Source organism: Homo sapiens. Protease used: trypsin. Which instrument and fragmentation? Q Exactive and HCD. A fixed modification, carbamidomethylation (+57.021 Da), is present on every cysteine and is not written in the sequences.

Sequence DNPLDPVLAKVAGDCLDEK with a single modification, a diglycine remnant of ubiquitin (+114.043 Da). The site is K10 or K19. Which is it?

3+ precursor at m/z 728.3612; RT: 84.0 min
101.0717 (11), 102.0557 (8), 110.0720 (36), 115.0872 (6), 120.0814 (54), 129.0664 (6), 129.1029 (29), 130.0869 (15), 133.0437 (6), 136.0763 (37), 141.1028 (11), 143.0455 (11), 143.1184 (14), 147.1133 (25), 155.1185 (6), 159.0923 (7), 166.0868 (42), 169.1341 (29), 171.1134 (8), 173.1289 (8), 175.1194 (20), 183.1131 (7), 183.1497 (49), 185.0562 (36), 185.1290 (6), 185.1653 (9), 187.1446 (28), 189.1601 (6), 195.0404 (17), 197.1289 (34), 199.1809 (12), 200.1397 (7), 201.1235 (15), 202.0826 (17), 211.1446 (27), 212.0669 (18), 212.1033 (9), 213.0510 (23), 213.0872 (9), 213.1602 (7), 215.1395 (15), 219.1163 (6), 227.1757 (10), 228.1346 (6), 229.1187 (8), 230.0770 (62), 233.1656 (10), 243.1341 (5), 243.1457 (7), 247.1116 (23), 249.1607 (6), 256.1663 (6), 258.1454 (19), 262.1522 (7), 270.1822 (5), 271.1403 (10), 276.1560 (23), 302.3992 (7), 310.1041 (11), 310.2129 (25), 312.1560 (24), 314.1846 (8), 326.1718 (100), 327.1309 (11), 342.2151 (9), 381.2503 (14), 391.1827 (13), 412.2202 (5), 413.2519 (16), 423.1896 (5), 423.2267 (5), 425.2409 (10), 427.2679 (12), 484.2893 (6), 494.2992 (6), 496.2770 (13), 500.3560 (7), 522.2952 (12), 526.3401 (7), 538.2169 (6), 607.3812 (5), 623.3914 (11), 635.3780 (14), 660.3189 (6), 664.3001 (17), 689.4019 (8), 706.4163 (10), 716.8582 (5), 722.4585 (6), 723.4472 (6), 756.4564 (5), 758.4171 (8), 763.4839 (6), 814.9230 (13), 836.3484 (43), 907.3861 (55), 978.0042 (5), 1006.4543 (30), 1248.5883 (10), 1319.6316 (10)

y7 at 836.3484, y8 at 907.3861 and y9 at 1006.4543 will fit K10 but will not fit K19. Position of the modification: K10. Written out: DNPLDPVLAK(gg)VAGDCLDEK.

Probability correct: 99%
Marked peaks: {"PLD internal": 326.1718, "b2": 230.0770, "y8": 907.3861, "y7": 836.3484, "y9": 1006.4543, "y1-H2O": 129.1029, "y1": 147.1133, "PVL internal": 310.2129, "DPV internal": 312.1560, "b2-NH3": 213.0510, "y2": 276.1560, "y2-H2O": 258.1454, "b2-H2O": 212.0669, "y5": 664.3001, "a2": 202.0826, "AK(gg)V internal": 413.2519, "y1-NH3": 130.0869, "PVLA internal": 381.2503, "PLDPVL internal": 635.3780, "y3": 391.1827, "y14++": 814.9230, "LAK(gg) internal": 427.2679, "PLDPV internal": 522.2952, "PVLAK(gg) internal": 623.3914, "b3-NH3": 310.1041, "b3": 327.1309, "LDPV internal": 425.2409, "y11": 1319.6316, "y10": 1248.5883, "Imm-E": 102.0557, "VLAK(gg) internal": 526.3401, "b5-NH3": 538.2169, "Imm-C(cam)": 133.0437, "VAG internal": 228.1346, "PVLAK(gg)V internal": 722.4585, "y11++": 660.3189, "AK(gg)VA internal": 484.2893, "PLDP internal": 423.2267, "y12++": 716.8582, "b4-NH3": 423.1896}